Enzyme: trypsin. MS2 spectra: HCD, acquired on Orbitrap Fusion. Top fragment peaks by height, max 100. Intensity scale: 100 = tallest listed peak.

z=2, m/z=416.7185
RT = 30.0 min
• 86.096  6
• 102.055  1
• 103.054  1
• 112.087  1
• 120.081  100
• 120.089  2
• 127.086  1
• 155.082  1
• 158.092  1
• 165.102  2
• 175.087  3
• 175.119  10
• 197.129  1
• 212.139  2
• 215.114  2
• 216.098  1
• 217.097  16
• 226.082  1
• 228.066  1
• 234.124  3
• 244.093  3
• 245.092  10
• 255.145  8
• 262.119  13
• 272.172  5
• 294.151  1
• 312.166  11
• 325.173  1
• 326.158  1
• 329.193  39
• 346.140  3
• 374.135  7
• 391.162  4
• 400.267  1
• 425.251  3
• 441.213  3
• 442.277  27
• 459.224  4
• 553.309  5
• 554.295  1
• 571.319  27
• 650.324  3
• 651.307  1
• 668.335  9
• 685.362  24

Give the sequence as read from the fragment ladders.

The precursor, m/z 416.7185 with charge state 2+, has neutral mass 831.422 Da.

y-ion series, C-terminus onward, starting at 19.018 (water plus a proton):
y1 175.119: +156.101 = R
y2 272.172: +97.053 = P
y4 442.277: +170.105 = a gap consistent with A + V, or G + L/I
y5 571.319: +129.042 = E
y6 685.362: +114.043 = N
Delta (MH+ - last y): 147.07 = F

b ions read from the N-terminal end; the starting point is a proton (1.007):
b2 262.119: +261.112 = a gap consistent with F + N
b3 391.162: +129.043 = E

Combined: FNE[170.105 Da]PR. These steps give only the mass of each gap.

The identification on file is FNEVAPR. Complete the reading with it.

VA accounts for the 170.105 gap (calc. 170.106).
The whole peptide comes to 831.424 Da, against 831.422 measured.

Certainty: almost certain, 99%
Ions assigned: 175.119 = y1, 272.172 = y2, 442.277 = y4, 571.319 = y5, 685.362 = y6, 262.119 = b2, 391.162 = b3, 158.092 = y1-17, 255.145 = y2-17, 425.251 = y4-17, 553.309 = y5-18, 554.295 = y5-17, 668.335 = y6-17, 245.092 = b2-17, 374.135 = b3-17, 234.124 = a2, 216.098 = internal NE-28, 226.082 = internal NE-18, 244.093 = internal NE, 102.055 = imm. E, 112.087 = imm. R-17, 120.081 = imm. F